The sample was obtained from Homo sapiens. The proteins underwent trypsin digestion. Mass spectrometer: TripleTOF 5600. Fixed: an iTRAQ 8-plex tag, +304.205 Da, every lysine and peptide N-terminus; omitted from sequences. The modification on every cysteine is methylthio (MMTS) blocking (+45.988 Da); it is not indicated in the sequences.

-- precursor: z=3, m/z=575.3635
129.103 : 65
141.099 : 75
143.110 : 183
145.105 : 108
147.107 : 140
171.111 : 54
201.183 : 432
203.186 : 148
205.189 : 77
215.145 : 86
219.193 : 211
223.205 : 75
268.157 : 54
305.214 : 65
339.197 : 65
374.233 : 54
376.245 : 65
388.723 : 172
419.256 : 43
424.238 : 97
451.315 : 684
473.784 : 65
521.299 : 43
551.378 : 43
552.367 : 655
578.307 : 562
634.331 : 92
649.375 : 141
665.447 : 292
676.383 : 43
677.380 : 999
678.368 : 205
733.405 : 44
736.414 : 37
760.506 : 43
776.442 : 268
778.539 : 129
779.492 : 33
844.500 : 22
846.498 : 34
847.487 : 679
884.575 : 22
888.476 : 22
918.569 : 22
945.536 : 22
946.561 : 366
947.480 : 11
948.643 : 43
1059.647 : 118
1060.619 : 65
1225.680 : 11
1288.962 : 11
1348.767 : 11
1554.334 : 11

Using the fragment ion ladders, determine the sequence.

Converting the precursor at m/z 575.3635 (3+) to neutral mass gives 1723.069 Da.

y series | from C-terminus | start H2O + H+ (19.018):
y1 451.315: +432.297 = K(+304.21)
y2 552.367: +101.052 = T
y3 665.447: +113.080 = L/I
y4 778.539: +113.092 = L/I
y6 948.643: +170.104 = maybe A + V, or G + L/I; order not shown
Interval from the last y ion to the full peptide (MH+): 775.43 = a stretch of undetermined residues

b ions, from the N-terminus, starting at a proton (1.007):
b? 578.307: +577.300 = maybe S + W, after taking off the terminal +304.21; order not shown
b? 677.380: +99.073 = V
b? 776.442: +99.062 = V
b? 847.487: +71.045 = A
b? 946.561: +99.074 = V
b? 1059.647: +113.086 = L/I
From the final b ion to the full peptide (MH+, water subtracted): 646.42 = a stretch of undetermined residues

Putting the steps together: <gap 577.300>VVAVLLTK. This is not a full sequence. L = Leu or Ile.

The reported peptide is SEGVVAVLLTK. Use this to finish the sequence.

- (itraq8)-SEG: calculated 577.301, observed 577.300
Its calculated mass is 1723.070 Da, and the precursor gives 1723.069.

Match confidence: 99%
Explained peaks: 305.214 cleaved tag | 451.315 y1 | 552.367 y2 | 578.307 b3 | 665.447 y3 | 677.380 b4 | 776.442 b5 | 778.539 y4 | 847.487 b6 | 946.561 b7 | 948.643 y6 | 1059.647 b8